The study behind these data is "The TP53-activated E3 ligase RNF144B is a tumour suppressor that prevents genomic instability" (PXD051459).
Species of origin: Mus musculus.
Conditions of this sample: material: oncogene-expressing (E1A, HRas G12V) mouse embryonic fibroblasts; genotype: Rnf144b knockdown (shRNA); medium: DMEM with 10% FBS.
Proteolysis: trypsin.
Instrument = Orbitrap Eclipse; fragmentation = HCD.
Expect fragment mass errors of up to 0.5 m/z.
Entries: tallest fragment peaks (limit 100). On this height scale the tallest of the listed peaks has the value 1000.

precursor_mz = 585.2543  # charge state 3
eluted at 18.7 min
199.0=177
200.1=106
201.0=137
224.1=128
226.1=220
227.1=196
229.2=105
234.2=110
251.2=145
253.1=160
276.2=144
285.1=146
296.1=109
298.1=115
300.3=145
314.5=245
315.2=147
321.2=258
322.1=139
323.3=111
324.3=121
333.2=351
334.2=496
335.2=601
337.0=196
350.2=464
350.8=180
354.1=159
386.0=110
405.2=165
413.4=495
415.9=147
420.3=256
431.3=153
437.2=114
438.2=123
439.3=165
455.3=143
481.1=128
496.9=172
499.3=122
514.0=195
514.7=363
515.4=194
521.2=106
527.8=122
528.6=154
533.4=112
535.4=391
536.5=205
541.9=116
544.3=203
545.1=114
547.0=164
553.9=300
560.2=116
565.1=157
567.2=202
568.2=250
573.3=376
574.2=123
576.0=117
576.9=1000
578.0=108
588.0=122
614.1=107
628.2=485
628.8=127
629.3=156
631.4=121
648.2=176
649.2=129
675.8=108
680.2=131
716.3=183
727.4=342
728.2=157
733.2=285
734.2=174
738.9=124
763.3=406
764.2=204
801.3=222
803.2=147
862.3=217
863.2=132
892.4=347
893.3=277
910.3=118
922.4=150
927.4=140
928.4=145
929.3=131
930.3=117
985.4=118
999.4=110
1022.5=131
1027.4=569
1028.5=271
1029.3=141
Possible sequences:
1. RQQC(cam)C(cam)EEDLDVSSK (confidence 0.99)
Precursor error: +0.2 ppm; Bonds covered: 9 of 13; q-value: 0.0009; From protein: G patch domain-containing protein 4 (Gpatch4, Q3TFK5); Measured neutral mass: 1752.741 Da
Labelled peaks:
m/z 285.1: b2
m/z 321.2: y3
m/z 420.3: y4
m/z 535.4: y5
m/z 553.9: b8++
m/z 573.3: b4
m/z 574.2: b4 isotope
m/z 733.2: b5
m/z 734.2: b5 isotope
m/z 763.3: y7
m/z 764.2: y7 isotope
m/z 862.3: b6
m/z 863.2: b6 isotope
m/z 892.4: y8